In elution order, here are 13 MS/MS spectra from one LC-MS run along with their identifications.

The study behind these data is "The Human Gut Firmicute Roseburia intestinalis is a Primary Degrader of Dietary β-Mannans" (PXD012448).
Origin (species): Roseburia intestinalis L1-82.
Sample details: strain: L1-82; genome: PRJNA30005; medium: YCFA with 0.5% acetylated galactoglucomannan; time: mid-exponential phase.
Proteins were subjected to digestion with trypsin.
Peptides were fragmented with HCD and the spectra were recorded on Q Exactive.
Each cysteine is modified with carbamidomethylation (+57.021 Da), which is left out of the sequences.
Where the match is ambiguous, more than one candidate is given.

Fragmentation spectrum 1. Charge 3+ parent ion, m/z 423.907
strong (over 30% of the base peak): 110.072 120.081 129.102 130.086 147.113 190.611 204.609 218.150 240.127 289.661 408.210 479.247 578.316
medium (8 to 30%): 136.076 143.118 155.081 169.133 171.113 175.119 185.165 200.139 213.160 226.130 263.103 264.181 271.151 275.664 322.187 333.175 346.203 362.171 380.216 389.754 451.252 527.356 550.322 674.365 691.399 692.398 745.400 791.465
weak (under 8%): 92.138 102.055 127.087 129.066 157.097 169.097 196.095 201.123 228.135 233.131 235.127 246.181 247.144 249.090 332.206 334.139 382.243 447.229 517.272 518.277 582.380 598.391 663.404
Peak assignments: y(1)-H2O+ = 129.102 | b(4)++ = 240.127 | y(1)+ = 147.113 | y(2)+ = 218.150 | b(3)+ = 408.210 | b(3)++ = 204.609 | imm(F) = 120.081 | y(1)-NH3+ = 130.086 | imm(H) = 110.072 | b(4)+ = 479.247 | b(5)+ = 578.316 | b(5)++ = 289.661 | internal-VI-CO = 185.165 | internal-AV-CO = 143.118 | internal-VI = 213.160 | y(6)+ = 692.398 | y(3)+ = 333.175 | a(5)+ = 550.322 | a(3)+ = 380.216 | b(2)+ = 271.151 | b(6)+ = 691.399 | internal-AV = 171.113 | b(6)++ = 346.203 | internal-VFD = 362.171 | y(2)-H2O+ = 200.139 | a(4)+ = 451.252 | internal-FD = 263.103 | y(7)+ = 791.465 | internal-FDA = 334.139 | a(6)+ = 663.404 | y(2)-NH3+ = 201.123 | b(9)-NH3++ = 518.277 | internal-VF = 247.144 | b(3)-NH3++ = 196.095
Proposed sequence: RNHAVIVFDAK (confidence 99%)
PTMs: none | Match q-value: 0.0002 | From protein: FHA domain-containing protein (RIL182_02782, C7GEE4)

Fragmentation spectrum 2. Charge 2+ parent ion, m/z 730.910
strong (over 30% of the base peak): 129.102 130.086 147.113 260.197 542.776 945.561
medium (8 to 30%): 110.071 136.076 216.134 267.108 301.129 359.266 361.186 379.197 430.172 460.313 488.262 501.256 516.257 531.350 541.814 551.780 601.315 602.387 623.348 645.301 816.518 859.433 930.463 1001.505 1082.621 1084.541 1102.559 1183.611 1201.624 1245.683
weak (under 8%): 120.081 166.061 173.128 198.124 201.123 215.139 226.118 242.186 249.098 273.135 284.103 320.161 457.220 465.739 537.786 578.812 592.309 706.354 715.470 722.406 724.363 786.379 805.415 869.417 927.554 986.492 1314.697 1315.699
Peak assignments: y(1)-H2O+ = 129.102 | y(1)+ = 147.113 | y(2)+ = 260.197 | y(1)-NH3+ = 130.086 | y(9)+ = 945.561 | b(10)-H2O++ = 542.776 | imm(H) = 110.071 | b(2)+ = 216.134 | y(10)++ = 541.814 | internal-YH = 301.129 | b(10)++ = 551.780 | y(8)+ = 816.518 | b(3)+ = 379.197 | y(11)++ = 623.348 | y(10)+ = 1082.621 | b(3)-H2O+ = 361.186 | b(11)-H2O+ = 1183.611 | b(10)-H2O+ = 1084.541 | b(4)+ = 516.257 | a(4)+ = 488.262 | b(10)+ = 1102.559 | b(9)+ = 1001.505 | y(6)+ = 602.387 | b(11)+ = 1201.624 | y(3)+ = 359.266 | y(4)+ = 460.313 | b(9)++ = 501.256 | internal-YHE = 430.172 | internal-HE = 267.108 | b(5)+ = 645.301 | b(7)+ = 859.433 | imm(Y) = 136.076 | b(11)++ = 601.315 | y(5)+ = 531.350 | b(8)+ = 930.463 | y(11)+ = 1245.683 | b(11)-H2O++ = 592.309 | internal-YH-CO = 273.135 | y(2)-H2O+ = 242.186 | b(8)-NH3++ = 457.220 | b(8)++ = 465.739 | y(7)+ = 715.470 | b(12)+ isotope = 1315.699 | b(12)+ = 1314.697 | b(2)-H2O+ = 198.124 | internal-TV = 201.123 | internal-TV-CO = 173.128 | internal-HE-H2O = 249.098 | y(9)-H2O+ = 927.554 | internal-TL = 215.139
Proposed sequence: SKYHETLAATVIK (confidence 99%)
PTMs: none | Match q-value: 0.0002 | From protein: LUD domain-containing protein (RIL182_01604, C7G828)

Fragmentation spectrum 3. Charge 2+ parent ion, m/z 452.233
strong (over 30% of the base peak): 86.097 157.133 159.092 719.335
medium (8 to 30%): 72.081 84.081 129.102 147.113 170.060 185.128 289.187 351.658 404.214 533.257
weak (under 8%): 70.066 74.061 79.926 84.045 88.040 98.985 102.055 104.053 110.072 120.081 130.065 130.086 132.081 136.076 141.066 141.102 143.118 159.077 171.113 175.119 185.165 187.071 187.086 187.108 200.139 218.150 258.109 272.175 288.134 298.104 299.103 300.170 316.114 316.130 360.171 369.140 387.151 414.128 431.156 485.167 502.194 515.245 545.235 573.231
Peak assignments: imm(L/I) = 86.097 | a(2)+ = 157.133 | imm(W) = 159.092 | y(6)+ = 719.335 | y(6)-NH3++ = 351.658 | y(1)-H2O+ = 129.102 | y(5)+ = 533.257 | b(2)+ = 185.128 | y(4)+ = 404.214 | imm(K-NH3) = 84.081 | y(1)+ = 147.113 | y(3)+ = 289.187 | y(2)+ = 218.150 | internal-DA-CO = 159.077 | y(1)-NH3+ = 130.086 | internal-WED = 431.156 | y(5)-H2O+ = 515.245 | internal-DA = 187.071 | y(6)++ = 360.171 | internal-WE = 316.130 | imm(D) = 88.040 | internal-WEDA = 502.194 | imm(E-H2O) = 84.045 | internal-EDA = 316.114 | internal-EDAA = 387.151 | y(2)-H2O+ = 200.139 | imm(E) = 102.055 | internal-WE-CO = 288.134 | internal-LW-CO = 272.175 | internal-LW = 300.170 | internal-EDA-H2O = 298.104 | internal-DAA = 258.109
Proposed sequence: ALWEDAAK (confidence 99%)
PTMs: none | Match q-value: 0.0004 | From protein: Type III pantothenate kinase (coaX, C7G5P8)

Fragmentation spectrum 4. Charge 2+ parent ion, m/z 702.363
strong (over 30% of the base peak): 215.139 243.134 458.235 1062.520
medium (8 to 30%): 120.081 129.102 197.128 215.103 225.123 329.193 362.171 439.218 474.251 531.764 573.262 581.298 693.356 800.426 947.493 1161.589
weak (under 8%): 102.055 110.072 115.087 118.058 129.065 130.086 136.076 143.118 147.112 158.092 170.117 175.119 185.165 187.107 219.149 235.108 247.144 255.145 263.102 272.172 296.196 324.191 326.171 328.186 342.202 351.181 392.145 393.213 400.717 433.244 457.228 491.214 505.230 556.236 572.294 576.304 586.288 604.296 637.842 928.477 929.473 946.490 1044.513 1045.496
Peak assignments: a(2)+ = 215.139 | b(2)+ = 243.134 | y(4)+ = 458.235 | y(9)+ = 1062.520 | y(3)+ = 329.193 | y(10)+ = 1161.589 | y(7)+ = 800.426 | y(8)+ = 947.493 | imm(F) = 120.081 | y(5)+ = 573.262 | y(10)++ = 581.298 | internal-VD = 215.103 | y(9)++ = 531.764 | b(4)-H2O+ = 439.218 | precursor-H2O++ = 693.356 | b(2)-H2O+ = 225.123 | y(8)++ = 474.251 | internal-VDF = 362.171 | b(4)+ = 457.228 | b(3)-H2O+ = 324.191 | internal-DF = 263.102 | y(1)+ = 175.119 | a(1)+ = 102.055 | internal-DF-CO = 235.108 | internal-FV-CO = 219.149 | y(6)++ = 351.181 | y(11)++ = 637.842 | internal-VD-CO = 187.107 | y(2)+ = 272.172 | y(9)-NH3+ = 1045.496 | b(5)+ = 604.296 | b(8)+ = 946.490 | a(5)+ = 576.304 | internal-IVD = 328.186 | y(7)++ = 400.717 | b(3)+ = 342.202 | y(9)-H2O+ = 1044.513 | y(1)-NH3+ = 158.092 | b(8)-H2O+ isotope = 929.473 | y(5)-NH3+ = 556.236 | b(8)-H2O+ = 928.477 | y(2)-NH3+ = 255.145 | internal-FV = 247.144 | b(5)-H2O+ = 586.288 | y(10)-H2O++ = 572.294
Proposed sequence: EIVDFVKDEGPR (confidence 99%)
PTMs: none | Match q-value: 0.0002

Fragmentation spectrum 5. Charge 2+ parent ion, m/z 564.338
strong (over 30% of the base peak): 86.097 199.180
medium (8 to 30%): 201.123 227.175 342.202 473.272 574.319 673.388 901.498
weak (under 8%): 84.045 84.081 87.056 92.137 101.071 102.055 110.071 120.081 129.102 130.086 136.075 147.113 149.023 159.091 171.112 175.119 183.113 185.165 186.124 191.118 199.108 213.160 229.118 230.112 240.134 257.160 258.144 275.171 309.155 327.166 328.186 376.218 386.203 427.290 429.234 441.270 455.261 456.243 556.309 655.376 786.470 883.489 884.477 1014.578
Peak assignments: imm(L/I) = 86.097 | a(2)+ = 199.180 | y(4)+ = 473.272 | y(8)+ = 901.498 | b(3)+ = 342.202 | b(2)+ = 227.175 | y(5)+ = 574.319 | y(6)+ = 673.388 | internal-VT = 201.123 | y(1)-H2O+ = 129.102 | internal-ID = 229.118 | imm(K-NH3) = 84.081 | y(4)-H2O+ = 455.261 | y(7)+ = 786.470 | y(2)-NH3+ = 258.144 | y(2)+ = 275.171 | imm(Q-NH3) = 84.045 | internal-PTQ = 327.166 | internal-PTQ-H2O = 309.155 | y(1)+ = 147.113 | internal-DIV = 328.186 | y(5)-H2O+ = 556.309 | imm(Q) = 101.071 | y(2)-H2O+ = 257.160 | y(3)+ = 376.218 | internal-TQ = 230.112 | internal-IV-CO = 185.165 | internal-DIVT = 429.234 | internal-TP-CO = 171.112 | y(8)-H2O+ = 883.489 | internal-IDIV = 441.270 | internal-IV = 213.160 | y(1)-NH3+ = 130.086 | internal-TP = 199.108 | y(8)-NH3+ = 884.477 | y(6)-H2O+ = 655.376 | internal-VT-H2O = 183.113 | y(4)-NH3+ = 456.243 | y(9)+ = 1014.578
Proposed sequence: LIDIVTPTQK (confidence 99%)
PTMs: none | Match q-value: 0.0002 | From protein: Small ribosomal subunit protein uS10 (rpsJ, C7GD06)

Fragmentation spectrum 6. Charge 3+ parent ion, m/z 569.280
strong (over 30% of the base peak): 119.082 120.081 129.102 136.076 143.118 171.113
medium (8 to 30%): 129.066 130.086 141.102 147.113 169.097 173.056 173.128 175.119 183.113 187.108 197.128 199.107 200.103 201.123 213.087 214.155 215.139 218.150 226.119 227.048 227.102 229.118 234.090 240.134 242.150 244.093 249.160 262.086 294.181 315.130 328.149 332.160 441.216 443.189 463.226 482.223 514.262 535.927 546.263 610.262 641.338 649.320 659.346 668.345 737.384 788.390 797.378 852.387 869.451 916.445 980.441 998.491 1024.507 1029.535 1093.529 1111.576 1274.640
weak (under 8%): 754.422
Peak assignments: a(2)+ = 143.118 | b(2)+ = 171.113 | internal-DGA = 244.093 | y(4)+ = 463.226 | y(8)+ = 980.441 | y(1)+ = 175.119 | y(7)+ = 852.387 | internal-GAA = 200.103 | y(5)+ = 610.262 | y(7)-CH4SO+ = 788.390 | internal-DGAA = 315.130 | y(8)-CH4SO+ = 916.445 | y(6)-CH4SO+ = 659.346 | y(5)-CH4SO+ = 546.263 | y(9)-CH4SO+ = 1029.535 | y(9)+ = 1093.529
Proposed sequence: GIDGAAQIQELM[Oxidation]SNSR (confidence 90%)
PTMs: oxidation on M12 | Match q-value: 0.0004 | From protein: Phosphoglucomutase (pgcA_1, C7G6G9)

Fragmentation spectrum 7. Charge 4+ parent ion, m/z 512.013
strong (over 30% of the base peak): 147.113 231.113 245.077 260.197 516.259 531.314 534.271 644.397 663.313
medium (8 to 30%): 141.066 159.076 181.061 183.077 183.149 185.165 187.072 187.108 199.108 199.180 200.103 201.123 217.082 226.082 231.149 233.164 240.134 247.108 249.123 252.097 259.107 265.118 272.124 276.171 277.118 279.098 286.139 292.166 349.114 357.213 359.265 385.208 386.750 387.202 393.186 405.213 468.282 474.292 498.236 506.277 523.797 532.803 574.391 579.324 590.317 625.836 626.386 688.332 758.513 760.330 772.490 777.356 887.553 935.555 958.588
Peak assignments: b(4)-H2O+ = 534.271 | y(1)+ = 147.113 | y(6)+ = 644.397 | y(5)+ = 531.314 | y(2)+ = 260.197 | b(5)-H2O+ = 663.313 | internal-DE = 245.077 | y(10)++ = 590.317 | y(3)+ = 359.265 | y(8)++ = 468.282 | y(9)-H2O++ = 523.797 | internal-DE-CO = 217.082 | b(3)-H2O+ = 387.202 | y(7)+ = 772.490 | internal-LGDV = 385.208 | internal-GDV = 272.124 | b(6)-H2O+ = 777.356 | internal-YK = 292.166 | y(7)++ = 386.750 | a(2)+ = 249.123 | internal-LGD = 286.139 | y(8)+ = 935.555 | y(11)++ = 625.836 | internal-FK = 276.171 | b(2)+ = 277.118 | internal-AD = 187.072 | y(9)++ = 532.803 | y(6)-H2O+ = 626.386 | b(2)-H2O+ = 259.107 | y(4)+ = 474.292 | internal-AD-CO = 159.076 | b(3)+ = 405.213
Proposed sequence: EFKFENADEYKLGDVIK (confidence 99%)
PTMs: none | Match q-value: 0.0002 | From protein: Large ribosomal subunit protein uL3 (rplC, C7GD05)

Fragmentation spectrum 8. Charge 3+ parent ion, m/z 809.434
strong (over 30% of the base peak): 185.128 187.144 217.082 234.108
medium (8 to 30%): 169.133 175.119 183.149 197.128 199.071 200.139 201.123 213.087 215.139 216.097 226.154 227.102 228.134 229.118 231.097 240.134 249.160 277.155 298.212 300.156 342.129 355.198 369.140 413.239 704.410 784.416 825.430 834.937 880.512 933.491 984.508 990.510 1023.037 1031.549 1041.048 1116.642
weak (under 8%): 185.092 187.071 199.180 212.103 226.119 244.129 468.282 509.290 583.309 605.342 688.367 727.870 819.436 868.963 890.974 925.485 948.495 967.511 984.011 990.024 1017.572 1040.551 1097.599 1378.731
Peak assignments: y(2)+ = 234.108 | b(2)+ = 185.128 | y(2)-NH3+ = 217.082 | internal-LT-CO = 187.144 | internal-LT = 215.139 | b(4)+ = 413.239 | internal-ID = 229.118 | internal-PEK = 355.198 | b(18)++ isotope = 1041.048 | y(2)-H2O+ = 216.097 | internal-PEKIHV = 704.410 | b(18)-H2O++ = 1031.549 | internal-ID-CO = 201.123 | internal-AID = 300.156 | internal-LT-H2O = 197.128 | internal-ET = 231.097 | b(10)+ = 1116.642 | b(16)++ = 933.491 | internal-PE = 227.102 | internal-DP = 213.087 | b(8)+ = 880.512 | b(3)+ = 298.212 | internal-DPE = 342.129 | b(18)++ = 1040.551 | b(17)++ = 990.024 | b(9)+ = 1017.572 | b(12)+ = 1378.731 | internal-PEKIH = 605.342 | b(15)++ = 868.963 | b(9)++ = 509.290 | internal-PEKI = 468.282 | internal-DK = 244.129 | internal-DP-CO = 185.092
Proposed sequence: LAIDPEKIHVFDKETELTITN (confidence 99%)
PTMs: none | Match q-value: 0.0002

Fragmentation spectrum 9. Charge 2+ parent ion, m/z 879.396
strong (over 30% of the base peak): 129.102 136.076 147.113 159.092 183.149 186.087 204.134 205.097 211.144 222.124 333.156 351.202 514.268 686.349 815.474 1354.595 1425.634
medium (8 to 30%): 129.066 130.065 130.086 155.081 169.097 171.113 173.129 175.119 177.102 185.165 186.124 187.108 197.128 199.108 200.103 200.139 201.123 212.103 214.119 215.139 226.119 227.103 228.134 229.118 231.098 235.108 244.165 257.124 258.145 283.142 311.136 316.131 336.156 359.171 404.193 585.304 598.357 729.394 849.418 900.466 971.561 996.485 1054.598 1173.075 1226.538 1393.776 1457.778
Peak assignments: y(1)-H2O+ = 129.102 | imm(Y) = 136.076 | b(3)+ = 333.156 | y(2)+ = 204.134 | y(3)+ = 351.202 | y(4)+ = 514.268 | y(12)+ = 1354.595 | y(1)+ = 147.113 | internal-GQ = 186.087 | y(6)+ = 686.349 | b(2)+ = 205.097 | y(13)+ = 1425.634 | y(5)+ = 585.304 | y(7)+ = 849.418 | internal-GQA = 257.124 | y(10)+ = 1226.538 | y(1)-NH3+ = 130.086 | y(8)+ = 996.485 | internal-QA = 200.103 | b(4)+ = 404.193 | y(2)-NH3+ = 187.108 | internal-AG = 129.066 | a(2)+ = 177.102 | y(2)-H2O+ = 186.124 | internal-AY = 235.108 | b(3)-NH3+ = 316.131 | internal-YTA = 336.156
Proposed sequence: FGQAGADDFYTAYFGK (confidence 99%)
PTMs: none | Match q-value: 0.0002

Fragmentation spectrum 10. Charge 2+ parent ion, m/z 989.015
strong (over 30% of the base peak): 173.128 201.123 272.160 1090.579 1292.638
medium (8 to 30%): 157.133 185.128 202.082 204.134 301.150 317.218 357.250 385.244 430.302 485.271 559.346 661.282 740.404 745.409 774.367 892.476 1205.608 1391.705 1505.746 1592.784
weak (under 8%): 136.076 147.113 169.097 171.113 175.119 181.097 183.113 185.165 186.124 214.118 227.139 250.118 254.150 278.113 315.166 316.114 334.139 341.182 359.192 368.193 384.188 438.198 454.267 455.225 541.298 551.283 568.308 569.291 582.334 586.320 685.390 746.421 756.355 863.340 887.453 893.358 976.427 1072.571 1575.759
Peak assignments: b(3)+ = 272.160 | b(2)+ = 201.123 | y(10)+ = 1090.579 | a(2)+ = 173.128 | y(12)+ = 1292.638 | y(3)+ = 317.218 | y(2)+ = 204.134 | y(15)+ = 1592.784 | y(7)+ = 745.409 | internal-AI-CO = 157.133 | internal-SN = 202.082 | y(11)+ = 1205.608 | y(13)+ = 1391.705 | a(4)+ = 357.250 | b(4)+ = 385.244 | internal-AI = 185.128 | y(5)+ = 559.346 | internal-PTFGEE = 661.282 | y(4)+ = 430.302 | internal-SNV = 301.150 | y(14)+ = 1505.746 | y(8)+ = 892.476 | b(7)+ = 685.390 | b(3)-H2O+ = 254.150 | b(9)+ = 887.453 | y(2)-H2O+ = 186.124 | b(6)-NH3+ = 569.291 | y(10)-H2O+ = 1072.571 | internal-ISN = 315.166 | b(5)-H2O+ = 454.267 | y(1)+ = 147.113 | internal-FGE = 334.139 | internal-GEE = 316.114 | internal-NV = 214.118 | b(6)-H2O+ = 568.308 | b(6)+ = 586.320 | b(2)-H2O+ = 183.113 | y(15)-NH3+ = 1575.759 | internal-VA = 171.113
Proposed sequence: TVAISNVSDPTFGEEILGK (confidence 99%)
PTMs: none | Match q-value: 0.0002

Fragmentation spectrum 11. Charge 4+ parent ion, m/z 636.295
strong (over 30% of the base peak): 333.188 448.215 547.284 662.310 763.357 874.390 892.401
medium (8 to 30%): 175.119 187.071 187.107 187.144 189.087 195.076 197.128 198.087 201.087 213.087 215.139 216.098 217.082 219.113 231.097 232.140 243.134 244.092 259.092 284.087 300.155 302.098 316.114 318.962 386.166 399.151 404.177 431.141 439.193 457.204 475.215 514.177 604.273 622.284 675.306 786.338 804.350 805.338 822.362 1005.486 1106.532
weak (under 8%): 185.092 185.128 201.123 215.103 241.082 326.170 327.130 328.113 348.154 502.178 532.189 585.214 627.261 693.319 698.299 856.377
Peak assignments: y(3)+ = 333.188 | y(8)+ = 892.401 | y(7)+ = 763.357 | y(4)+ = 448.215 | y(5)+ = 547.284 | y(6)+ = 662.310 | y(8)-H2O+ = 874.390 | internal-AD = 187.071 | b(5)-H2O+ = 457.204 | y(9)+ = 1005.486 | internal-DGE = 302.098 | b(5)+ = 475.215 | b(8)+ = 822.362 | b(2)+ = 189.087 | y(10)+ = 1106.532 | internal-TD = 217.082 | y(4)-NH3++ = 216.098 | b(8)-NH3+ = 805.338 | internal-TI = 215.139 | internal-ET-H2O = 213.087 | y(15)++ = 804.350 | internal-AE = 201.087 | internal-TI-CO = 187.144 | b(4)+ = 404.177 | y(1)+ = 175.119 | internal-ADG = 244.092 | internal-AF = 219.113 | internal-GEE = 316.114 | y(2)+ = 232.140 | internal-DGEE = 431.141 | internal-EL = 243.134 | b(6)+ = 622.284 | internal-ET = 231.097 | internal-TI-H2O = 197.128 | b(6)-H2O+ = 604.273 | b(4)-H2O+ = 386.166 | internal-DV-CO = 187.107 | b(7)-H2O+ = 675.306 | internal-DGE-H2O = 284.087 | internal-EE = 259.092 | internal-LAD = 300.155 | internal-EE-H2O = 241.082 | b(7)+ = 693.319 | internal-FAE = 348.154 | internal-LA = 185.128 | internal-DV = 215.103
Proposed sequence: STNTAFAELADGEETIETDVDTGR (confidence 99%)
PTMs: none | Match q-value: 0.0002 | From protein: Uncharacterized protein (RIL182_01434, C7GGY8)

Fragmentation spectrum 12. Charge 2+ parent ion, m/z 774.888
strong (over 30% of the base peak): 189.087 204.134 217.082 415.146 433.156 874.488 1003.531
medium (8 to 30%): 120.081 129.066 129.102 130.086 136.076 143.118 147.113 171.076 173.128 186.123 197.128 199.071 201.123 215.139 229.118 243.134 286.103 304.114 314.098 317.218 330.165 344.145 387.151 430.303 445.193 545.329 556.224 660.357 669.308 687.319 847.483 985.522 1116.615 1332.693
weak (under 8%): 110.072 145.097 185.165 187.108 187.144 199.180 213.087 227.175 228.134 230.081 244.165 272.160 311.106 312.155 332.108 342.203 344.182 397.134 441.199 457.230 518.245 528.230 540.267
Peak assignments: b(2)+ = 217.082 | y(9)+ = 1003.531 | b(4)-H2O+ = 415.146 | b(4)+ = 433.156 | y(2)+ = 204.134 | y(8)+ = 874.488 | a(2)+ = 189.087 | b(3)-H2O+ = 286.103 | y(10)+ = 1116.615 | y(1)-H2O+ = 129.102 | y(3)+ = 317.218 | b(3)+ = 304.114 | y(6)+ = 660.357 | b(2)-H2O+ = 199.071 | y(4)+ = 430.303 | internal-SEI = 330.165 | internal-LD-CO = 201.123 | internal-LDD = 344.145 | y(5)+ = 545.329 | y(1)+ = 147.113 | internal-TL = 215.139 | y(9)-H2O+ = 985.522 | internal-EI = 243.134 | internal-LD = 229.118 | y(1)-NH3+ = 130.086 | internal-DSE-H2O = 314.098 | y(12)+ = 1332.693 | y(2)-H2O+ = 186.123 | internal-TL-H2O = 197.128 | internal-DSEI = 445.193 | internal-DSE = 332.108 | b(5)-H2O+ = 528.230 | internal-SEI-H2O = 312.155 | internal-LL-CO = 199.180 | internal-LL = 227.175 | internal-TL-CO = 187.144 | internal-DLL = 342.203 | y(2)-NH3+ = 187.108 | internal-IET = 344.182 | internal-LDDL = 457.230
Proposed sequence: TDSEIETLDDLLGK (confidence 99%)
PTMs: none | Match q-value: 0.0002

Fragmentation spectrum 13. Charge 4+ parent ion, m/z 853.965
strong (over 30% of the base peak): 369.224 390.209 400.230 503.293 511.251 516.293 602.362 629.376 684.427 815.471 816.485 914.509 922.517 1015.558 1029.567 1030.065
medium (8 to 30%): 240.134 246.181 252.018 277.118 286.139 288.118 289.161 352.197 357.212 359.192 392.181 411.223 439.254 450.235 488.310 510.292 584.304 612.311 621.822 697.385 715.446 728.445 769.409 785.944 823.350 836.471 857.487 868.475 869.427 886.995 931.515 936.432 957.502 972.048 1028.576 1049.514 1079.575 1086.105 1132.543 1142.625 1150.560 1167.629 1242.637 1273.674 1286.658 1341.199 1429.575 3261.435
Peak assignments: y(6)+ = 602.362 | y(5)+ = 503.293 | y(20)++ isotope = 1030.065 | internal-PGALGD = 511.251 | y(4)+ = 390.209 | y(18)++ = 922.517 | y(20)++ = 1029.567 | y(8)+ = 816.485 | y(21)++ = 1086.105 | y(17)++ = 886.995 | b(11)+ = 1079.575 | b(9)+ = 869.427 | b(3)+ = 359.192 | y(19)++ = 972.048 | y(3)+ = 289.161 | b(12)+ = 1242.637 | y(9)+ = 931.515 | internal-LGD = 286.139 | y(7)+ = 715.446 | b(12)++ = 621.822 | b(7)+ = 697.385 | y(16)++ = 836.471 | b(26)-NH3++ = 1341.199 | y(22)++ = 1167.629 | internal-YLD = 392.181 | b(6)+ = 584.304 | y(15)++ = 785.944
Proposed sequence: TKEPGALGDPLYLDVATTLREAGLDTIVLTGGR (confidence 99%)
PTMs: none | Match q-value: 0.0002 | From protein: Pyruvate:ferredoxin oxidoreductase (nifJ, C7GD83)
Further peaks fit a co-eluting peptide: TEKPALEVFEAAMNNVMPVLEVK (3+, m/z 853.78): y(2)+ = 246.181 | y(4)+ = 488.310 | y(6)+ = 684.427 | b(7)+ = 769.409 | y(7)+ = 815.471 | b(8)+ = 868.475 | y(9)+ = 1028.576 | y(10)+ = 1142.625 | b(12)+ = 1286.658